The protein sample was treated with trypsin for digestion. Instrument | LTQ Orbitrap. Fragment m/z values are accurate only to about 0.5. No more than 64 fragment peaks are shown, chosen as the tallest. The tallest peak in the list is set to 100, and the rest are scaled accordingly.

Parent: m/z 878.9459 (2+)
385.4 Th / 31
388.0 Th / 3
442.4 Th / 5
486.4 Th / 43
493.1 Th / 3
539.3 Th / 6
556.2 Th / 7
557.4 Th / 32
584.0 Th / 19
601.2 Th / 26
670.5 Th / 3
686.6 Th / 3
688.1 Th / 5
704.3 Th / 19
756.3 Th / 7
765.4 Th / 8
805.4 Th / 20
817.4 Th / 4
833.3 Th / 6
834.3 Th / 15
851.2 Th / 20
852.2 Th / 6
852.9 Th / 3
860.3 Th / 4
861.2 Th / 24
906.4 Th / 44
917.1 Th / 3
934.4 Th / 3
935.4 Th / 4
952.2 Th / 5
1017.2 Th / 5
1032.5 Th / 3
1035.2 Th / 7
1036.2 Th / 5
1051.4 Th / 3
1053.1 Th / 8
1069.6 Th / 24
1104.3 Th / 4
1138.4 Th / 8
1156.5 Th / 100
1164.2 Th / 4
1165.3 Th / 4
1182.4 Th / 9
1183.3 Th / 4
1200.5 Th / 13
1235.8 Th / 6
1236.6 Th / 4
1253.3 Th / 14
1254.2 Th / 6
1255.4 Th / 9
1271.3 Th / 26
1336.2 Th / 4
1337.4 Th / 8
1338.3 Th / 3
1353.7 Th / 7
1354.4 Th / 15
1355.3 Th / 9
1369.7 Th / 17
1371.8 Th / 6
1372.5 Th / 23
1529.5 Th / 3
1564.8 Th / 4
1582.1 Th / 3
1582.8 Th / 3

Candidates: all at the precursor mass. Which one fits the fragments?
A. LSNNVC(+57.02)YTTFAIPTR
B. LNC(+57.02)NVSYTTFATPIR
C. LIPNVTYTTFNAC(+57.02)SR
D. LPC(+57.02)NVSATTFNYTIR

LNC(+57.02)NVSYTTFATPIR, choice B. Matches (b and y ions) = 13 for A, 22 for B, 3 for C and 2 for D.

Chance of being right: 99%
Annotation: 385.4: y3 | 388.0: b3 | 486.4: y4 | 539.3: y5-H2O | 557.4: y5 | 584.0: b5-NH3 | 601.2: b5 | 688.1: b6 | 704.3: y6 | 765.4: y13++ | 805.4: y7 | 833.3: b7-H2O | 834.3: b7-NH3 | 851.2: b7 | 852.2: b7 isotope | 906.4: y8 | 934.4: b8-H2O | 935.4: b8-NH3 | 952.2: b8 | 1051.4: y9-H2O | 1069.6: y9 | 1138.4: y10-H2O | 1156.5: y10 | 1182.4: b10-H2O | 1200.5: b10 | 1253.3: b11-H2O | 1254.2: b11-H2O isotope | 1255.4: y11 | 1271.3: b11 | 1354.4: b12-H2O | 1355.3: b12-H2O isotope | 1369.7: y12 | 1372.5: b12 | 1564.8: b14-H2O | 1582.8: b14